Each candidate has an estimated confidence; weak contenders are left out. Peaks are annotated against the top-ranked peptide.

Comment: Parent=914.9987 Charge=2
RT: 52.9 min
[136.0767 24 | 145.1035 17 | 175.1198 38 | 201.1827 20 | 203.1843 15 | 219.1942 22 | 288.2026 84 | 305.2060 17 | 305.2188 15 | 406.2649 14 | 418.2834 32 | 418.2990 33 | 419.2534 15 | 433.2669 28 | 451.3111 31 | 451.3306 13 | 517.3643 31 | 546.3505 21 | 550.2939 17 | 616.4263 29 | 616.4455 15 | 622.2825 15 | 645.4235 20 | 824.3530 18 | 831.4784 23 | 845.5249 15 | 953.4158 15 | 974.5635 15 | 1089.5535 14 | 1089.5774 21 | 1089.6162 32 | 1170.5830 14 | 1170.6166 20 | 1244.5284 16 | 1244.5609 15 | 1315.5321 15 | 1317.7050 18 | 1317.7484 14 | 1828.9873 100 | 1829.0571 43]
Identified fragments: 1828.9873: precursor | 288.2026: y2 | 175.1198: y1 | 433.2669: b1 | 136.0767: Imm-Y | 546.3505: b2 | 550.2939: y4
Candidate sequences: {"[+304.2054]-QLYQILTDFDIR": "90%"}
PTMs: an iTRAQ 8-plex tag on the N-terminus; Formula: C77[13C]7H133N20[15N]O24; Precursor error: -11.4 ppm; Share of listed intensity explained: 32%; Bond coverage: 5 of 11; Residues whose order the peaks leave open: Y3-D8, F9-D10

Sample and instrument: Biological source: Felis catus. Conditions of this sample: time: 7 days post-infection. The digesting enzyme was trypsin. Recorded on TripleTOF 5600.